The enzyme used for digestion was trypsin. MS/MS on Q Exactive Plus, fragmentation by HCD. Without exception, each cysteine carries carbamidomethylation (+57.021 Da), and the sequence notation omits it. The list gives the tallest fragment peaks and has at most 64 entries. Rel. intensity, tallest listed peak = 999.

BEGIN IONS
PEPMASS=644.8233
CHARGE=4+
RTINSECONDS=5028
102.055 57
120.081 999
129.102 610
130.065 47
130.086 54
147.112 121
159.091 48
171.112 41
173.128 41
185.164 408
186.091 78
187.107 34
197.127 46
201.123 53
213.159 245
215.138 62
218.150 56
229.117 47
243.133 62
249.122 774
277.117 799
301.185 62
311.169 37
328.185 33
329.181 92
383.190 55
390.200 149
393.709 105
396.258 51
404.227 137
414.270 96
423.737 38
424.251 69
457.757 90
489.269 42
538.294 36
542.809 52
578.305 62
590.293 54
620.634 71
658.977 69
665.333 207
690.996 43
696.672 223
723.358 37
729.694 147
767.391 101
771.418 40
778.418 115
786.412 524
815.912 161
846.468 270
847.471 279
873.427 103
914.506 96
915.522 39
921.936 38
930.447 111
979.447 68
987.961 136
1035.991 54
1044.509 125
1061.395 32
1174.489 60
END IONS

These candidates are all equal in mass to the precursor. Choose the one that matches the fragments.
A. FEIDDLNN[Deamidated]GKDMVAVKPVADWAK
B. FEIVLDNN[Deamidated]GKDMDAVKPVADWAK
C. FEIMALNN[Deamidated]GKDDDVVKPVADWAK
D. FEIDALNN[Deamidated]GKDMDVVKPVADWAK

The answer is B. Compare the matched b and y ions: 13 for A, 23 for B, 12 for C and 12 for D.

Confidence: 0.95
Peak assignments: 147.112 -> y1 | 218.150 -> y2 | 404.227 -> y3 | 590.293 -> y5 | 786.412 -> y7 | 393.709 -> y7^2 | 914.506 -> y8 | 457.757 -> y8^2 | 542.809 -> y10^2 | 723.358 -> y13^2 | 815.912 -> y15^2 | 873.427 -> y16^2 | 930.447 -> y17^2 | 620.634 -> y17^3 | 987.961 -> y18^2 | 658.977 -> y18^3 | 1044.509 -> y19^2 | 696.672 -> y19^3 | 729.694 -> y20^3 | 767.391 -> y21^3 | 277.117 -> b2 | 390.200 -> b3 | 489.269 -> b4 | 129.102 -> y1-18 | 130.086 -> y1-17 | 201.123 -> y2-17 | 921.936 -> y17-17^2 | 979.447 -> y18-17^2 | 1035.991 -> y19-17^2 | 249.122 -> a2 | 171.112 -> internal AV | 185.164 -> internal IV-28 | 197.127 -> internal PV | 213.159 -> internal IV | 215.138 -> internal EI-28 | 229.117 -> internal LD | 243.133 -> internal EI | 328.185 -> internal VLD | 383.190 -> internal PVAD | 396.258 -> internal AVKP | 102.055 -> E immonium | 120.081 -> F immonium | 159.091 -> W immonium